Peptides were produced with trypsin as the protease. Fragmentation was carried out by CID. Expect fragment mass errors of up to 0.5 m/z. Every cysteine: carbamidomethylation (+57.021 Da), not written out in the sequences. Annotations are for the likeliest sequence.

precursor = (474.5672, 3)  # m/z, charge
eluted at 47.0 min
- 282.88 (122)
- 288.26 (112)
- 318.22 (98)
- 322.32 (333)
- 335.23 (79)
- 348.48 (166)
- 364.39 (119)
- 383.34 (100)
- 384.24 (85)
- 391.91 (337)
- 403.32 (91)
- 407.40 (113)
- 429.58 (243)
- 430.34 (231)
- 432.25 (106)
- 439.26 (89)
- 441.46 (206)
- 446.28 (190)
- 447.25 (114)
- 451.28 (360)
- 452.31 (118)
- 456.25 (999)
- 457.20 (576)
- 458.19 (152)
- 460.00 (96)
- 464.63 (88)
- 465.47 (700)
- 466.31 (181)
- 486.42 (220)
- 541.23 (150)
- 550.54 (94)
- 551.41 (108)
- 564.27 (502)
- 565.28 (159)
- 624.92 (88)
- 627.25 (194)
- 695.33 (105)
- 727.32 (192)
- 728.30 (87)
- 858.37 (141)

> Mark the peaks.
| m/z | ion |
|---|---|
| 322.32 | y2 +FR |
| 451.28 | y3 +E |
| 564.27 | y4 +L |
| 282.88 | y4++ |
| 695.33 | y5 +M |
| 348.48 | y5++ |
| 441.46 | y6++ +W |
| 541.23 | b5 |
| 727.32 | b6 +W |
| 364.39 | b6++ |
| 858.37 | b7 +M |
| 429.58 | b7++ |
| 486.42 | b8++ +L |
| 452.31 | y3 13C |
| 565.28 | y4 13C |
| 728.30 | b6 13C |

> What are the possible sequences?
1. KGEPEWMLEFR (very high, 99%)

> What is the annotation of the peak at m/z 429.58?
That peak, m/z 429.58, is b7++: the first 7 residues (KGEPEWM), charge 2+.

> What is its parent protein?
Iron-sulfur cluster assembly protein (CHLRE_15g643600v5, A0A2K3CWZ1), residues 94 to 104.

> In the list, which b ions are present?
b5, b6, b7 and b8.

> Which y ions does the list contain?
y2, y3, y4, y5 and y6.